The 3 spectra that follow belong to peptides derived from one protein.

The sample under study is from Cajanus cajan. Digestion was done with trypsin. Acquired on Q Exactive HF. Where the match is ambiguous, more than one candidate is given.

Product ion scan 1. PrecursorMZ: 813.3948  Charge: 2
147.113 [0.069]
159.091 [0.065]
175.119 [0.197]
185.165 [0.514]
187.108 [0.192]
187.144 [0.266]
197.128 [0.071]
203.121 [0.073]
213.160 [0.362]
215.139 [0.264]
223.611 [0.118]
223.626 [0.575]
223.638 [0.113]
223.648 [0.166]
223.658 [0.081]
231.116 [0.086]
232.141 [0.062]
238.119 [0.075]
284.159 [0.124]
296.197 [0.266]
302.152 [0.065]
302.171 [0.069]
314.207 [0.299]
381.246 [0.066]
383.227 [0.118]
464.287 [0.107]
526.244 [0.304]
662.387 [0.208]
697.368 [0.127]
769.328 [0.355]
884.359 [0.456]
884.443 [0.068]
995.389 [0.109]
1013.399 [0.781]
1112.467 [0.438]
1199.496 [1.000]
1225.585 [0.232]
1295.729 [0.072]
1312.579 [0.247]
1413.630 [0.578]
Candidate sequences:
1. VITLSVEDQDYMGR: 99%
Fragment annotation: 175.119: y1, 185.165: a2, 187.108: int(SV), 187.144: int(IT-CO), 197.128: int(IT-H2O), 213.160: b2, 215.139: int(IT), 232.141: y2, 284.159: int(TLS-H2O), 296.197: b3-H2O, 302.171: int(TLS), 314.207: b3, 526.244: y4, 769.328: y6, 884.359: y7, 995.389: y8-H2O, 1013.399: y8, 1112.467: y9, 1199.496: y10, 1312.579: y11, 1413.630: y12

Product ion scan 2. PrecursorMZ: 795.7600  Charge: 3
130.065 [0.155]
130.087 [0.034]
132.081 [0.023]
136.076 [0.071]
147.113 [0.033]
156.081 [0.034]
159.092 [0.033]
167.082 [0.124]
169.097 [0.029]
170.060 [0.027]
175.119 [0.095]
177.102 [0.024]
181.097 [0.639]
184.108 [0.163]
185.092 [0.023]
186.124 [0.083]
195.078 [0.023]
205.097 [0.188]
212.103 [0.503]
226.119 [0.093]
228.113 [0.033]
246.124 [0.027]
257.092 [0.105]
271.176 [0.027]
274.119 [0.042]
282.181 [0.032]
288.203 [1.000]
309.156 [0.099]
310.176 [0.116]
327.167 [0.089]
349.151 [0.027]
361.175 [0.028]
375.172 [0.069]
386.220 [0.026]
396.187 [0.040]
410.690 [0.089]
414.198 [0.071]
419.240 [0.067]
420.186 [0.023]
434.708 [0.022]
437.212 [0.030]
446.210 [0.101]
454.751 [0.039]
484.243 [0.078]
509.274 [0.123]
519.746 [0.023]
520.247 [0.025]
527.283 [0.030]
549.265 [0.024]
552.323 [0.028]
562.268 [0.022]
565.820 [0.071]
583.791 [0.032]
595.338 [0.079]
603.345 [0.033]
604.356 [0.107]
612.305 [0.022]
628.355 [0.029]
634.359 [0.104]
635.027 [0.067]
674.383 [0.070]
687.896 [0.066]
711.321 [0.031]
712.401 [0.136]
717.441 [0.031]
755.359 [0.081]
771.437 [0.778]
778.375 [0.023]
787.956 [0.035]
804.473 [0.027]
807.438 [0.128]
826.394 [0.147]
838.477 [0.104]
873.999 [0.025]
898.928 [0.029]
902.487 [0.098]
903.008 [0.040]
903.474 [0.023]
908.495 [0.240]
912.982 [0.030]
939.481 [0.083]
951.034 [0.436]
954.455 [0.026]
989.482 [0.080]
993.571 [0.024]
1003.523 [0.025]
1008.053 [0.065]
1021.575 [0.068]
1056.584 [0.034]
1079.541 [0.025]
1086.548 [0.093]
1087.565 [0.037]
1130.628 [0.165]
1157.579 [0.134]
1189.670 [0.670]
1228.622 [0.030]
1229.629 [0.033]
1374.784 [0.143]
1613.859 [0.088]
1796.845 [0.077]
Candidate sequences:
1. WSPNPGATSIGKPAIHPATVDLR: 99%
Fragment annotation: 159.092: imm(W), 167.082: int(SP-H2O), 169.097: int(PA), 175.119: y1, 184.108: int(PN-CO), 185.092: int(SP), 186.124: int(GK), 212.103: int(PN), 226.119: int(PGA), 246.124: a2, 271.176: y2-NH3, 274.119: b2, 282.181: int(PAI), 288.203: y2, 309.156: int(PNP), 327.167: int(PGAT), 386.220: y7++, 396.187: int(SPNP), 414.198: int(PGATS), 419.240: int(PAIH), 437.212: int(PNPGA), 454.751: y8++, 484.243: int(PATVD), 527.283: int(PGATSI), 595.338: y11++, 603.345: y5, 674.383: y6, 687.896: y13++, 771.437: y7, 787.956: y15++, 838.477: y16++, 873.999: y17++, 908.495: y8, 951.034: y19++, 1008.053: y20++, 1021.575: y9, 1056.584: y21++, 1189.670: y11, 1374.784: y13

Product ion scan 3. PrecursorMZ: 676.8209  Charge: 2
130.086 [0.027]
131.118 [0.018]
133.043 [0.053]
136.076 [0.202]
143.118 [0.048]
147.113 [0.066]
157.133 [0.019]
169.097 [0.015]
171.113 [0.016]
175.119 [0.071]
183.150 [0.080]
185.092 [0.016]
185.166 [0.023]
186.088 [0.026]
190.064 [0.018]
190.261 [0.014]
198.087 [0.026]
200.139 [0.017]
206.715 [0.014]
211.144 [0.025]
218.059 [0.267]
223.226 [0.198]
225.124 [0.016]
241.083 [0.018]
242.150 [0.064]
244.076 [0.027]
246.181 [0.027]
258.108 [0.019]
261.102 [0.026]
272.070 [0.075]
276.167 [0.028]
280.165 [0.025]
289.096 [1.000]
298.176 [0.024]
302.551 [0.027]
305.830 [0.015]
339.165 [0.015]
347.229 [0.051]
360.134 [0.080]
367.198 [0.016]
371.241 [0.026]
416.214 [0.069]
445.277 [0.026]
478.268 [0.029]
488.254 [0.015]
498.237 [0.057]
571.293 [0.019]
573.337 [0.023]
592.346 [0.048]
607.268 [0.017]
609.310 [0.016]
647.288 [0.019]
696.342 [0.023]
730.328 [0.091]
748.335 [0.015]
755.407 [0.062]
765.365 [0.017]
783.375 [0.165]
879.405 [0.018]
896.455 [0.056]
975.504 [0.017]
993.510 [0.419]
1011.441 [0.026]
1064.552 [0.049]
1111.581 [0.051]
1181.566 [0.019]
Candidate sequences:
1. C(cam)GAAPISSMMTVK: 99%
Fragment annotation: 130.086: y1-NH3, 133.043: a1, 147.113: y1, 169.097: int(AP), 183.150: int(PI-CO), 190.064: a2, 211.144: int(PI), 218.059: b2, 246.181: y2, 261.102: a3, 280.165: int(PIS-H2O), 289.096: b3, 298.176: int(PIS), 347.229: y3, 360.134: b4, 478.268: y4, 488.254: y9-H2O++, 609.310: y5, 647.288: int(PISSMM), 696.342: y6, 765.365: y7-H2O, 783.375: y7, 896.455: y8, 975.504: y9-H2O, 993.510: y9, 1064.552: y10
Probably co-isolated: IQEQVYFGQIK, 2+, precursor 676.86. Ions: 242.150: b2, 445.277: y4, 592.346: y5, 755.407: y6, 1111.581: y9

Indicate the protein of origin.
Pyrophosphate--fructose 6-phosphate 1-phosphotransferase subunit alpha (PFP-ALPHA, A0A151TEY0).

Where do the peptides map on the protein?
CGAAPISSMMTVK (521-533), WSPNPGATSIGKPAIHPATVDLR (535-557), VITLSVEDQDYMGR (594-607).

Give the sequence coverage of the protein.
The covered part amounts to 50 of 659 residues (8%).